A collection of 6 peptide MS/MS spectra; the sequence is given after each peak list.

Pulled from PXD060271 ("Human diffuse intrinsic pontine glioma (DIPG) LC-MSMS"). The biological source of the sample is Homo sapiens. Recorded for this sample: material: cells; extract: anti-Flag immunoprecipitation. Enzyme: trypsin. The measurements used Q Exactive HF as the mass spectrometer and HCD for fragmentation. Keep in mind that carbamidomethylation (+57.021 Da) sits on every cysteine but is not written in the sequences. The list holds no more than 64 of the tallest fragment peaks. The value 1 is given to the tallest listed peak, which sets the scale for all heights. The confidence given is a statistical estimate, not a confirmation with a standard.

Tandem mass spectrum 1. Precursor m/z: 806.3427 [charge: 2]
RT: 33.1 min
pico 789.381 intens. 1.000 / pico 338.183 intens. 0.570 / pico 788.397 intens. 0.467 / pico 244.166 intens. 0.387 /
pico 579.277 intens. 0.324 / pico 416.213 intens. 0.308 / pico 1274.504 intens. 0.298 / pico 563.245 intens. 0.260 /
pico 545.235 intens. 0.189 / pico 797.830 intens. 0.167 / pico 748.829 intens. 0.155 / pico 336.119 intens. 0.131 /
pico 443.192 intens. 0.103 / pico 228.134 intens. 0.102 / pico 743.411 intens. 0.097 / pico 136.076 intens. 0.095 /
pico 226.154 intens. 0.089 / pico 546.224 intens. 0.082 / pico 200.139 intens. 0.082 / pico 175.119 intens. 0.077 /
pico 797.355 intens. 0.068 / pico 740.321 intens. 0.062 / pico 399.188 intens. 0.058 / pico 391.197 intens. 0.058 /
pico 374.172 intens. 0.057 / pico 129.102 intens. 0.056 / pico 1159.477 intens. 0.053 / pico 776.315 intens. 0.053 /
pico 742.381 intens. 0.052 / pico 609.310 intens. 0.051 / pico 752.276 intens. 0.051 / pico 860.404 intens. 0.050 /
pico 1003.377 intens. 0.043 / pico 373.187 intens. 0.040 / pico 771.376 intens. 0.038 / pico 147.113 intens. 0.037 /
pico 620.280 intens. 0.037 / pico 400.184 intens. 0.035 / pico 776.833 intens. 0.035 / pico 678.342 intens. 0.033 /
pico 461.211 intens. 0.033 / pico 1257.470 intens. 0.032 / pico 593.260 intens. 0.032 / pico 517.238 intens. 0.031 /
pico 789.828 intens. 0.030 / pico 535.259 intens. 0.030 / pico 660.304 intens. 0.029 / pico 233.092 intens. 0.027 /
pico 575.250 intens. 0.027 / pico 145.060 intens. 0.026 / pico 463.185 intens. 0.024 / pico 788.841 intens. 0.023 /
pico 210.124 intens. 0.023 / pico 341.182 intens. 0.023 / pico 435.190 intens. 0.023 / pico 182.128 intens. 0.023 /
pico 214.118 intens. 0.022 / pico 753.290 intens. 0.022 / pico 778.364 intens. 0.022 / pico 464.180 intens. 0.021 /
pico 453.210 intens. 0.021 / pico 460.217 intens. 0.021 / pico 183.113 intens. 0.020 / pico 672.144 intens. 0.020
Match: DQENHYTDRDYR (prob. 0.98)
Precursor error: -0.1 ppm; Matched intensity: 26%
What each peak is:
pico 789.381 intens. 1.000 unknown / pico 338.183 intens. 0.570 y2 / pico 788.397 intens. 0.467 unknown / pico 244.166 intens. 0.387 unknown /
pico 579.277 intens. 0.324 unknown / pico 416.213 intens. 0.308 unknown / pico 1274.504 intens. 0.298 b10 / pico 563.245 intens. 0.260 unknown /
pico 545.235 intens. 0.189 unknown / pico 797.830 intens. 0.167 precursor-NH3^2 / pico 748.829 intens. 0.155 y11^2 / pico 336.119 intens. 0.131 unknown /
pico 443.192 intens. 0.103 unknown / pico 228.134 intens. 0.102 unknown / pico 743.411 intens. 0.097 unknown / pico 136.076 intens. 0.095 Y immonium /
pico 226.154 intens. 0.089 unknown / pico 546.224 intens. 0.082 unknown / pico 200.139 intens. 0.082 unknown / pico 175.119 intens. 0.077 y1 /
pico 797.355 intens. 0.068 unknown / pico 740.321 intens. 0.062 y11-NH3^2 / pico 399.188 intens. 0.058 unknown / pico 391.197 intens. 0.058 unknown /
pico 374.172 intens. 0.057 unknown / pico 129.102 intens. 0.056 unknown / pico 1159.477 intens. 0.053 b9 / pico 776.315 intens. 0.053 unknown /
pico 742.381 intens. 0.052 unknown / pico 609.310 intens. 0.051 y4 / pico 752.276 intens. 0.051 unknown / pico 860.404 intens. 0.050 unknown /
pico 1003.377 intens. 0.043 b8 / pico 373.187 intens. 0.040 internal TDR / pico 771.376 intens. 0.038 unknown / pico 147.113 intens. 0.037 unknown /
pico 620.280 intens. 0.037 y9^2 / pico 400.184 intens. 0.035 unknown / pico 776.833 intens. 0.035 unknown / pico 678.342 intens. 0.033 unknown /
pico 461.211 intens. 0.033 unknown / pico 1257.470 intens. 0.032 b10-NH3 / pico 593.260 intens. 0.032 unknown / pico 517.238 intens. 0.031 unknown /
pico 789.828 intens. 0.030 unknown / pico 535.259 intens. 0.030 unknown / pico 660.304 intens. 0.029 unknown / pico 233.092 intens. 0.027 unknown /
pico 575.250 intens. 0.027 unknown / pico 145.060 intens. 0.026 unknown / pico 463.185 intens. 0.024 unknown / pico 788.841 intens. 0.023 unknown /
pico 210.124 intens. 0.023 unknown / pico 341.182 intens. 0.023 unknown / pico 435.190 intens. 0.023 unknown / pico 182.128 intens. 0.023 unknown /
pico 214.118 intens. 0.022 unknown / pico 753.290 intens. 0.022 unknown / pico 778.364 intens. 0.022 unknown / pico 464.180 intens. 0.021 unknown /
pico 453.210 intens. 0.021 y3 / pico 460.217 intens. 0.021 unknown / pico 183.113 intens. 0.020 unknown / pico 672.144 intens. 0.020 unknown

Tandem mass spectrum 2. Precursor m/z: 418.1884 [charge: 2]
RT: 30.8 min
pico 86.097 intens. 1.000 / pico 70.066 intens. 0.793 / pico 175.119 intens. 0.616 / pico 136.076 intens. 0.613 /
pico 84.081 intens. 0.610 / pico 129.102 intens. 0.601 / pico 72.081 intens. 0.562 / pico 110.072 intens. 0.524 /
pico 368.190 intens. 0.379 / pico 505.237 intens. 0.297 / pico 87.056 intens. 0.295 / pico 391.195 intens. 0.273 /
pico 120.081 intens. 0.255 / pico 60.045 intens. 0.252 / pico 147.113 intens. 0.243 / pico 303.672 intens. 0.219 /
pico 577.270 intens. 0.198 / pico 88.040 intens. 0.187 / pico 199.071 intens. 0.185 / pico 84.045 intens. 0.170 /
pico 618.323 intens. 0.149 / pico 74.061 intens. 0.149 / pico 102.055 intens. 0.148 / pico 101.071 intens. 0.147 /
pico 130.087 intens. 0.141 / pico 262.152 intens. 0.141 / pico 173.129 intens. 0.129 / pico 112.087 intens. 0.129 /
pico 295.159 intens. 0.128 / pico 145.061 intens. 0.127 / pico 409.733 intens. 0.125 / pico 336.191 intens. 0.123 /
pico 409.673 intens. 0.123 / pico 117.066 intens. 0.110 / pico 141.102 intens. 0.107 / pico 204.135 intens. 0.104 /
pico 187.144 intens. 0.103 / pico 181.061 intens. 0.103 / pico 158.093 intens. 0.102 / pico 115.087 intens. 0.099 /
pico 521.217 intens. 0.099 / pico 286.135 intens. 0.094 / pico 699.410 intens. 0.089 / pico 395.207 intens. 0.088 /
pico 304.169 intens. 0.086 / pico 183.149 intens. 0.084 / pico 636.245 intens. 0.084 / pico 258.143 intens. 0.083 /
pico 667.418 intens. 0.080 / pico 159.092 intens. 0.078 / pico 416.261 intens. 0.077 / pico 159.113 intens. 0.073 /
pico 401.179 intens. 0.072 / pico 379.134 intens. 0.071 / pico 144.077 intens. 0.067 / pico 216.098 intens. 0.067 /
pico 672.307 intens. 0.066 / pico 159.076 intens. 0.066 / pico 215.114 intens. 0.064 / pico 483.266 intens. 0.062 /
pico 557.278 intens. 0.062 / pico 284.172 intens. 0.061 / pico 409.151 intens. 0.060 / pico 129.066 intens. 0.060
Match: SGNWSER (prob. 0.90)
Precursor error: +0.3 ppm; Matched intensity: 21%
What each peak is:
pico 86.097 intens. 1.000 unknown / pico 70.066 intens. 0.793 unknown / pico 175.119 intens. 0.616 y1 / pico 136.076 intens. 0.613 unknown /
pico 84.081 intens. 0.610 unknown / pico 129.102 intens. 0.601 unknown / pico 72.081 intens. 0.562 unknown / pico 110.072 intens. 0.524 unknown /
pico 368.190 intens. 0.379 unknown / pico 505.237 intens. 0.297 unknown / pico 87.056 intens. 0.295 N immonium / pico 391.195 intens. 0.273 y3 /
pico 120.081 intens. 0.255 unknown / pico 60.045 intens. 0.252 a1 / pico 147.113 intens. 0.243 unknown / pico 303.672 intens. 0.219 unknown /
pico 577.270 intens. 0.198 y4 / pico 88.040 intens. 0.187 unknown / pico 199.071 intens. 0.185 unknown / pico 84.045 intens. 0.170 E-H2O immonium /
pico 618.323 intens. 0.149 unknown / pico 74.061 intens. 0.149 unknown / pico 102.055 intens. 0.148 E immonium / pico 101.071 intens. 0.147 unknown /
pico 130.087 intens. 0.141 unknown / pico 262.152 intens. 0.141 unknown / pico 173.129 intens. 0.129 unknown / pico 112.087 intens. 0.129 R-NH3 immonium /
pico 295.159 intens. 0.128 unknown / pico 145.061 intens. 0.127 b2 / pico 409.733 intens. 0.125 unknown / pico 336.191 intens. 0.123 unknown /
pico 409.673 intens. 0.123 precursor-NH3^2 / pico 117.066 intens. 0.110 a2 / pico 141.102 intens. 0.107 unknown / pico 204.135 intens. 0.104 unknown /
pico 187.144 intens. 0.103 unknown / pico 181.061 intens. 0.103 unknown / pico 158.093 intens. 0.102 y1-NH3 / pico 115.087 intens. 0.099 unknown /
pico 521.217 intens. 0.099 unknown / pico 286.135 intens. 0.094 unknown / pico 699.410 intens. 0.089 unknown / pico 395.207 intens. 0.088 unknown /
pico 304.169 intens. 0.086 unknown / pico 183.149 intens. 0.084 unknown / pico 636.245 intens. 0.084 unknown / pico 258.143 intens. 0.083 unknown /
pico 667.418 intens. 0.080 unknown / pico 159.092 intens. 0.078 W immonium / pico 416.261 intens. 0.077 unknown / pico 159.113 intens. 0.073 unknown /
pico 401.179 intens. 0.072 unknown / pico 379.134 intens. 0.071 unknown / pico 144.077 intens. 0.067 unknown / pico 216.098 intens. 0.067 unknown /
pico 672.307 intens. 0.066 unknown / pico 159.076 intens. 0.066 unknown / pico 215.114 intens. 0.064 unknown / pico 483.266 intens. 0.062 unknown /
pico 557.278 intens. 0.062 unknown / pico 284.172 intens. 0.061 unknown / pico 409.151 intens. 0.060 unknown / pico 129.066 intens. 0.060 unknown

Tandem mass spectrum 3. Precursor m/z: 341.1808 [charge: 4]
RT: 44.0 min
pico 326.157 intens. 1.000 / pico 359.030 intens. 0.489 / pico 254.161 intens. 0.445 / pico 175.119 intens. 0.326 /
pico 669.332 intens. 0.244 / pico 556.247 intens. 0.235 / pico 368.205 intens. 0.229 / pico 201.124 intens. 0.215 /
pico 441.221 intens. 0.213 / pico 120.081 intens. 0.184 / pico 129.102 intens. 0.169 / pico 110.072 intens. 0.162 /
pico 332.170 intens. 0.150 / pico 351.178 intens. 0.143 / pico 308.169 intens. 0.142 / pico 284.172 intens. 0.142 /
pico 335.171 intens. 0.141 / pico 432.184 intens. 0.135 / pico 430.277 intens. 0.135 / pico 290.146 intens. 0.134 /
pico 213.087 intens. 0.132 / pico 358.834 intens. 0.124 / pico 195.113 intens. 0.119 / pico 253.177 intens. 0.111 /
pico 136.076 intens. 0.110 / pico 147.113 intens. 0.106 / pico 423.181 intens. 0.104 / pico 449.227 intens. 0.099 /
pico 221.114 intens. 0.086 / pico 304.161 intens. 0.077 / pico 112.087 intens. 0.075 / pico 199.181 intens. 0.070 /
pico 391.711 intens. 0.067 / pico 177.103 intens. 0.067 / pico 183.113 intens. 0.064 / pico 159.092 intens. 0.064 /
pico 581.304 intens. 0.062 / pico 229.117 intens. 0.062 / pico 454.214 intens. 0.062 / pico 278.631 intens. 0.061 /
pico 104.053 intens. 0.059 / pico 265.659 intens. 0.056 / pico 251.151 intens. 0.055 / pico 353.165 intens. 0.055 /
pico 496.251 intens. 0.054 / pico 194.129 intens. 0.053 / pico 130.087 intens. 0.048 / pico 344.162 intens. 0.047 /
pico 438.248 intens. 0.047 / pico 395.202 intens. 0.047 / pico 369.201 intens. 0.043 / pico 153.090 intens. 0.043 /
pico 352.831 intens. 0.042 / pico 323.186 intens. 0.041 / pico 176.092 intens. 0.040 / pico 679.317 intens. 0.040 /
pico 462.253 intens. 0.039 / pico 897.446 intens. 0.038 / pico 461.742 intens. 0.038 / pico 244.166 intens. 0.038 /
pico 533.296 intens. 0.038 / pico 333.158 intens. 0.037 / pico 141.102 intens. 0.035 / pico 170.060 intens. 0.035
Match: RPNPDILDHER (prob. 0.99)
Precursor error: +6.8 ppm; Matched intensity: 36%
What each peak is:
pico 326.157 intens. 1.000 unknown / pico 359.030 intens. 0.489 unknown / pico 254.161 intens. 0.445 b2 / pico 175.119 intens. 0.326 y1 /
pico 669.332 intens. 0.244 y5 / pico 556.247 intens. 0.235 y4 / pico 368.205 intens. 0.229 b3 / pico 201.124 intens. 0.215 unknown /
pico 441.221 intens. 0.213 y3 / pico 120.081 intens. 0.184 unknown / pico 129.102 intens. 0.169 unknown / pico 110.072 intens. 0.162 H immonium /
pico 332.170 intens. 0.150 y8^3 / pico 351.178 intens. 0.143 b3-NH3 / pico 308.169 intens. 0.142 unknown / pico 284.172 intens. 0.142 unknown /
pico 335.171 intens. 0.141 y5^2 / pico 432.184 intens. 0.135 unknown / pico 430.277 intens. 0.135 unknown / pico 290.146 intens. 0.134 unknown /
pico 213.087 intens. 0.132 unknown / pico 358.834 intens. 0.124 unknown / pico 195.113 intens. 0.119 unknown / pico 253.177 intens. 0.111 unknown /
pico 136.076 intens. 0.110 unknown / pico 147.113 intens. 0.106 unknown / pico 423.181 intens. 0.104 unknown / pico 449.227 intens. 0.099 y7^2 /
pico 221.114 intens. 0.086 y3^2 / pico 304.161 intens. 0.077 y2 / pico 112.087 intens. 0.075 R-NH3 immonium / pico 199.181 intens. 0.070 unknown /
pico 391.711 intens. 0.067 y6^2 / pico 177.103 intens. 0.067 unknown / pico 183.113 intens. 0.064 unknown / pico 159.092 intens. 0.064 unknown /
pico 581.304 intens. 0.062 unknown / pico 229.117 intens. 0.062 unknown / pico 454.214 intens. 0.062 unknown / pico 278.631 intens. 0.061 y4^2 /
pico 104.053 intens. 0.059 unknown / pico 265.659 intens. 0.056 unknown / pico 251.151 intens. 0.055 unknown / pico 353.165 intens. 0.055 unknown /
pico 496.251 intens. 0.054 unknown / pico 194.129 intens. 0.053 unknown / pico 130.087 intens. 0.048 unknown / pico 344.162 intens. 0.047 unknown /
pico 438.248 intens. 0.047 unknown / pico 395.202 intens. 0.047 unknown / pico 369.201 intens. 0.043 unknown / pico 153.090 intens. 0.043 unknown /
pico 352.831 intens. 0.042 unknown / pico 323.186 intens. 0.041 unknown / pico 176.092 intens. 0.040 b3-NH3^2 / pico 679.317 intens. 0.040 unknown /
pico 462.253 intens. 0.039 unknown / pico 897.446 intens. 0.038 y7 / pico 461.742 intens. 0.038 unknown / pico 244.166 intens. 0.038 unknown /
pico 533.296 intens. 0.038 unknown / pico 333.158 intens. 0.037 unknown / pico 141.102 intens. 0.035 unknown / pico 170.060 intens. 0.035 unknown

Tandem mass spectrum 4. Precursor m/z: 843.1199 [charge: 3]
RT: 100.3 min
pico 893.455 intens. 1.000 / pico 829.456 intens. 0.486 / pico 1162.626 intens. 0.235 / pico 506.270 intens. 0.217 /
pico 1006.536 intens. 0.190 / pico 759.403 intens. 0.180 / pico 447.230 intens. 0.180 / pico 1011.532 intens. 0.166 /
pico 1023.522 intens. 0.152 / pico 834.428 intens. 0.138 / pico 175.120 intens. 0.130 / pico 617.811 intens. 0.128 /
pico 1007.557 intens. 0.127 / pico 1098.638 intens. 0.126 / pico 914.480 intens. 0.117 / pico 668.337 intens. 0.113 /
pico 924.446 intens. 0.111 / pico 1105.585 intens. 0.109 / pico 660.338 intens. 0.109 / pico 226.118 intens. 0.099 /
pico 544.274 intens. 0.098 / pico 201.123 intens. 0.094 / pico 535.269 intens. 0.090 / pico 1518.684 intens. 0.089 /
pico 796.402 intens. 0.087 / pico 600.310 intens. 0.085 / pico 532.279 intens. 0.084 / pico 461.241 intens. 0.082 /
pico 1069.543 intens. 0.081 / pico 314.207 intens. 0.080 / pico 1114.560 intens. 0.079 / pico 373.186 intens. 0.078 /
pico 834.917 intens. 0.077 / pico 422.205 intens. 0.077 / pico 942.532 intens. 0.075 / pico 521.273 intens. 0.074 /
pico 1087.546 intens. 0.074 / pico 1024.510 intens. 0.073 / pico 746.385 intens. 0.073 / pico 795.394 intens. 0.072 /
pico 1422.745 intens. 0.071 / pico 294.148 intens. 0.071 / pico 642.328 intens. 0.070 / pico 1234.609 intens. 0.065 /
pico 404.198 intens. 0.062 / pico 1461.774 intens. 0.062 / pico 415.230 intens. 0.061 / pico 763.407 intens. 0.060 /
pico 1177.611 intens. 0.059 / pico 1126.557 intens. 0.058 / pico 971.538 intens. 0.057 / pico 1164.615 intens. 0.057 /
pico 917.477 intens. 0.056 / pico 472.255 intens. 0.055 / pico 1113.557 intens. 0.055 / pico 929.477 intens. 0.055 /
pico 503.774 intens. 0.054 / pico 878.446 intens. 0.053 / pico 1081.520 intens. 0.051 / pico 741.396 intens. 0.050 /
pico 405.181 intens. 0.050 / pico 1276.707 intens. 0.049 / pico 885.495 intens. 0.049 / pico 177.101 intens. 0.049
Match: SLLM(ox)AGAVASSTFLGVIPQFVQM(ox)K (prob. 0.99)
Precursor error: +6.0 ppm; Matched intensity: 57%
What each peak is:
pico 893.455 intens. 1.000 y7 / pico 829.456 intens. 0.486 y7-CH4SO / pico 1162.626 intens. 0.235 y10 / pico 506.270 intens. 0.217 unknown /
pico 1006.536 intens. 0.190 y8 / pico 759.403 intens. 0.180 b8 / pico 447.230 intens. 0.180 y7^2 / pico 1011.532 intens. 0.166 unknown /
pico 1023.522 intens. 0.152 unknown / pico 834.428 intens. 0.138 unknown / pico 175.120 intens. 0.130 unknown / pico 617.811 intens. 0.128 unknown /
pico 1007.557 intens. 0.127 unknown / pico 1098.638 intens. 0.126 unknown / pico 914.480 intens. 0.117 unknown / pico 668.337 intens. 0.113 y5 /
pico 924.446 intens. 0.111 unknown / pico 1105.585 intens. 0.109 unknown / pico 660.338 intens. 0.109 b7 / pico 226.118 intens. 0.099 internal PQ /
pico 544.274 intens. 0.098 unknown / pico 201.123 intens. 0.094 b2 / pico 535.269 intens. 0.090 unknown / pico 1518.684 intens. 0.089 unknown /
pico 796.402 intens. 0.087 y6 / pico 600.310 intens. 0.085 internal PQFVQ / pico 532.279 intens. 0.084 b5 / pico 461.241 intens. 0.082 b4 /
pico 1069.543 intens. 0.081 unknown / pico 314.207 intens. 0.080 b3 / pico 1114.560 intens. 0.079 unknown / pico 373.186 intens. 0.078 internal PQF /
pico 834.917 intens. 0.077 unknown / pico 422.205 intens. 0.077 y3 / pico 942.532 intens. 0.075 y8-CH4SO / pico 521.273 intens. 0.074 y4 /
pico 1087.546 intens. 0.074 b12-H2O / pico 1024.510 intens. 0.073 unknown / pico 746.385 intens. 0.073 unknown / pico 795.394 intens. 0.072 unknown /
pico 1422.745 intens. 0.071 unknown / pico 294.148 intens. 0.071 y2 / pico 642.328 intens. 0.070 b7-H2O / pico 1234.609 intens. 0.065 b13-H2O /
pico 404.198 intens. 0.062 y3-H2O / pico 1461.774 intens. 0.062 unknown / pico 415.230 intens. 0.061 y7-CH4SO^2 / pico 763.407 intens. 0.060 unknown /
pico 1177.611 intens. 0.059 unknown / pico 1126.557 intens. 0.058 unknown / pico 971.538 intens. 0.057 unknown / pico 1164.615 intens. 0.057 unknown /
pico 917.477 intens. 0.056 b10 / pico 472.255 intens. 0.055 internal PQFV / pico 1113.557 intens. 0.055 unknown / pico 929.477 intens. 0.055 unknown /
pico 503.774 intens. 0.054 y8^2 / pico 878.446 intens. 0.053 unknown / pico 1081.520 intens. 0.051 unknown / pico 741.396 intens. 0.050 b8-H2O /
pico 405.181 intens. 0.050 y3-NH3 / pico 1276.707 intens. 0.049 unknown / pico 885.495 intens. 0.049 unknown / pico 177.101 intens. 0.049 unknown

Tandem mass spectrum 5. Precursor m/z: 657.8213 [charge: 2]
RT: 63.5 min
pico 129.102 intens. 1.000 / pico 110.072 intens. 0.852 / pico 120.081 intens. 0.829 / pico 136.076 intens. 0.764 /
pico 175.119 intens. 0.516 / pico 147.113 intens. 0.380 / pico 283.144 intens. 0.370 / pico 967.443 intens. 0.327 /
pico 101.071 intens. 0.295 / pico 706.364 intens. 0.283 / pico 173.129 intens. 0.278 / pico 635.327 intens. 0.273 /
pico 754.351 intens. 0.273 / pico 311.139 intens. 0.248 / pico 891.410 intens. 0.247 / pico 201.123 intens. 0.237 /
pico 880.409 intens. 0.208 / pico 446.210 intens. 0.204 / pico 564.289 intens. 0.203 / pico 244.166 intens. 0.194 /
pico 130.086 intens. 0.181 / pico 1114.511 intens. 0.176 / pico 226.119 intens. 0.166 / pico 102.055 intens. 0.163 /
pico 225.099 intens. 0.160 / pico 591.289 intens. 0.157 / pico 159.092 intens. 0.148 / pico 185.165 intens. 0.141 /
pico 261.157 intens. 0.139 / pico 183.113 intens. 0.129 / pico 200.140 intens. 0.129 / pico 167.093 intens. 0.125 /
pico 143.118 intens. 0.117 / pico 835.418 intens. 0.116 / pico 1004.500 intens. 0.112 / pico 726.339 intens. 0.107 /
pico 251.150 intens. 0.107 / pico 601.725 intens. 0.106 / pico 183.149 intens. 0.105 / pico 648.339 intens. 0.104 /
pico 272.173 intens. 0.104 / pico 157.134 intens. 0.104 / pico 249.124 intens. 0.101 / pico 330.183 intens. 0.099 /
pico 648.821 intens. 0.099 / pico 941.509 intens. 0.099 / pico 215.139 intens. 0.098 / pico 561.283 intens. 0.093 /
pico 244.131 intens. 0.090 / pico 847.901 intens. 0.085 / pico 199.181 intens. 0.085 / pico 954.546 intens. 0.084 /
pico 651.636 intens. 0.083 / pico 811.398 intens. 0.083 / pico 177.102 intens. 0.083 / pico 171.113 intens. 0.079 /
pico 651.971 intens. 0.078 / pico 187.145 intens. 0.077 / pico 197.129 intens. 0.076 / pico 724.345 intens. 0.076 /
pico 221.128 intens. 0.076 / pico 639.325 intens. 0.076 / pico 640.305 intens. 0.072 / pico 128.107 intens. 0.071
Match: YFIHYSGWNK (prob. 0.99)
Precursor error: +6.6 ppm; Matched intensity: 49%
What each peak is:
pico 129.102 intens. 1.000 y1-H2O / pico 110.072 intens. 0.852 H immonium / pico 120.081 intens. 0.829 F immonium / pico 136.076 intens. 0.764 Y immonium /
pico 175.119 intens. 0.516 unknown / pico 147.113 intens. 0.380 y1 / pico 283.144 intens. 0.370 a2 / pico 967.443 intens. 0.327 unknown /
pico 101.071 intens. 0.295 unknown / pico 706.364 intens. 0.283 unknown / pico 173.129 intens. 0.278 unknown / pico 635.327 intens. 0.273 unknown /
pico 754.351 intens. 0.273 y6 / pico 311.139 intens. 0.248 b2 / pico 891.410 intens. 0.247 y7 / pico 201.123 intens. 0.237 unknown /
pico 880.409 intens. 0.208 unknown / pico 446.210 intens. 0.204 y7^2 / pico 564.289 intens. 0.203 unknown / pico 244.166 intens. 0.194 unknown /
pico 130.086 intens. 0.181 y1-NH3 / pico 1114.511 intens. 0.176 unknown / pico 226.119 intens. 0.166 unknown / pico 102.055 intens. 0.163 unknown /
pico 225.099 intens. 0.160 unknown / pico 591.289 intens. 0.157 y5 / pico 159.092 intens. 0.148 W immonium / pico 185.165 intens. 0.141 unknown /
pico 261.157 intens. 0.139 y2 / pico 183.113 intens. 0.129 unknown / pico 200.140 intens. 0.129 unknown / pico 167.093 intens. 0.125 unknown /
pico 143.118 intens. 0.117 unknown / pico 835.418 intens. 0.116 unknown / pico 1004.500 intens. 0.112 y8 / pico 726.339 intens. 0.107 unknown /
pico 251.150 intens. 0.107 internal IH / pico 601.725 intens. 0.106 unknown / pico 183.149 intens. 0.105 unknown / pico 648.339 intens. 0.104 unknown /
pico 272.173 intens. 0.104 unknown / pico 157.134 intens. 0.104 unknown / pico 249.124 intens. 0.101 unknown / pico 330.183 intens. 0.099 unknown /
pico 648.821 intens. 0.099 unknown / pico 941.509 intens. 0.099 unknown / pico 215.139 intens. 0.098 unknown / pico 561.283 intens. 0.093 b4 /
pico 244.131 intens. 0.090 y2-NH3 / pico 847.901 intens. 0.085 unknown / pico 199.181 intens. 0.085 unknown / pico 954.546 intens. 0.084 unknown /
pico 651.636 intens. 0.083 unknown / pico 811.398 intens. 0.083 unknown / pico 177.102 intens. 0.083 unknown / pico 171.113 intens. 0.079 unknown /
pico 651.971 intens. 0.078 unknown / pico 187.145 intens. 0.077 unknown / pico 197.129 intens. 0.076 unknown / pico 724.345 intens. 0.076 b5 /
pico 221.128 intens. 0.076 unknown / pico 639.325 intens. 0.076 unknown / pico 640.305 intens. 0.072 unknown / pico 128.107 intens. 0.071 unknown

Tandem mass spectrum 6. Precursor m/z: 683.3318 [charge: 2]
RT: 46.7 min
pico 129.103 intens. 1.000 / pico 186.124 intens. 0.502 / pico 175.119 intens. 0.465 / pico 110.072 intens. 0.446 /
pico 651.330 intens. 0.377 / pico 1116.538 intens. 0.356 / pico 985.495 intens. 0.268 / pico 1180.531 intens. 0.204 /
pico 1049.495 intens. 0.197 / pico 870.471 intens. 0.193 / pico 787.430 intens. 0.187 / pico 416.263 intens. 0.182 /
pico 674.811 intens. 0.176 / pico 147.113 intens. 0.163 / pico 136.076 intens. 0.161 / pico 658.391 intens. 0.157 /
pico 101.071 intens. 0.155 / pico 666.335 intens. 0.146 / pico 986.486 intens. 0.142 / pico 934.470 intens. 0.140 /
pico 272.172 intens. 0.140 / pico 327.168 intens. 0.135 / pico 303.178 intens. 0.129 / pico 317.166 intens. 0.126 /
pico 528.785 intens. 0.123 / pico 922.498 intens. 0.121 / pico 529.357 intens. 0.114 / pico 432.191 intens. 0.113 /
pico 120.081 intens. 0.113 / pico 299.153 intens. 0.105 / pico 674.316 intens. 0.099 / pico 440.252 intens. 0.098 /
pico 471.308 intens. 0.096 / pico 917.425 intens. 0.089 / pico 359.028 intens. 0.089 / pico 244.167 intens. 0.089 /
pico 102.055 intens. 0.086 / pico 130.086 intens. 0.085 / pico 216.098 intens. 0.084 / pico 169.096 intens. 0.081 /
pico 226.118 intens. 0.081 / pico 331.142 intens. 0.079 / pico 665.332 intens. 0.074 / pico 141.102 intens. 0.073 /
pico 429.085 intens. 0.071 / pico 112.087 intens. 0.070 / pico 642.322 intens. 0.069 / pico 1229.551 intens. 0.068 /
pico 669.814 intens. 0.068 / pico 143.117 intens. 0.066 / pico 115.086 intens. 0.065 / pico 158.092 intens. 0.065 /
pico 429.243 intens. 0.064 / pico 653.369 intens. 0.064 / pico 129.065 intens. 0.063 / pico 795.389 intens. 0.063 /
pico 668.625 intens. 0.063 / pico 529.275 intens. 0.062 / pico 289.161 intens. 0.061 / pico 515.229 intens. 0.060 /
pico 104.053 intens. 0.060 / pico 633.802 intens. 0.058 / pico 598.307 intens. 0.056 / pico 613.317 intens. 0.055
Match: GKMDM(ox)EEIIQR (prob. 0.99)
Precursor error: +4.6 ppm; Matched intensity: 49%
What each peak is:
pico 129.103 intens. 1.000 unknown / pico 186.124 intens. 0.502 b2 / pico 175.119 intens. 0.465 y1 / pico 110.072 intens. 0.446 unknown /
pico 651.330 intens. 0.377 precursor-CH4SO^2 / pico 1116.538 intens. 0.356 y9-CH4SO / pico 985.495 intens. 0.268 y8-CH4SO / pico 1180.531 intens. 0.204 y9 /
pico 1049.495 intens. 0.197 y8 / pico 870.471 intens. 0.193 y7-CH4SO / pico 787.430 intens. 0.187 y6 / pico 416.263 intens. 0.182 y3 /
pico 674.811 intens. 0.176 precursor-NH3^2 / pico 147.113 intens. 0.163 unknown / pico 136.076 intens. 0.161 unknown / pico 658.391 intens. 0.157 y5 /
pico 101.071 intens. 0.155 Q immonium / pico 666.335 intens. 0.146 unknown / pico 986.486 intens. 0.142 unknown / pico 934.470 intens. 0.140 y7 /
pico 272.172 intens. 0.140 unknown / pico 327.168 intens. 0.135 unknown / pico 303.178 intens. 0.129 y2 / pico 317.166 intens. 0.126 b3 /
pico 528.785 intens. 0.123 unknown / pico 922.498 intens. 0.121 unknown / pico 529.357 intens. 0.114 unknown / pico 432.191 intens. 0.113 b4 /
pico 120.081 intens. 0.113 unknown / pico 299.153 intens. 0.105 b3-H2O / pico 674.316 intens. 0.099 precursor-H2O^2 / pico 440.252 intens. 0.098 unknown /
pico 471.308 intens. 0.096 unknown / pico 917.425 intens. 0.089 unknown / pico 359.028 intens. 0.089 unknown / pico 244.167 intens. 0.089 unknown /
pico 102.055 intens. 0.086 E immonium / pico 130.086 intens. 0.085 unknown / pico 216.098 intens. 0.084 unknown / pico 169.096 intens. 0.081 b2-NH3 /
pico 226.118 intens. 0.081 unknown / pico 331.142 intens. 0.079 unknown / pico 665.332 intens. 0.074 unknown / pico 141.102 intens. 0.073 unknown /
pico 429.085 intens. 0.071 unknown / pico 112.087 intens. 0.070 R-NH3 immonium / pico 642.322 intens. 0.069 unknown / pico 1229.551 intens. 0.068 unknown /
pico 669.814 intens. 0.068 unknown / pico 143.117 intens. 0.066 unknown / pico 115.086 intens. 0.065 unknown / pico 158.092 intens. 0.065 y1-NH3 /
pico 429.243 intens. 0.064 unknown / pico 653.369 intens. 0.064 unknown / pico 129.065 intens. 0.063 unknown / pico 795.389 intens. 0.063 unknown /
pico 668.625 intens. 0.063 unknown / pico 529.275 intens. 0.062 unknown / pico 289.161 intens. 0.061 unknown / pico 515.229 intens. 0.060 b5-CH4SO /
pico 104.053 intens. 0.060 M immonium / pico 633.802 intens. 0.058 unknown / pico 598.307 intens. 0.056 unknown / pico 613.317 intens. 0.055 unknown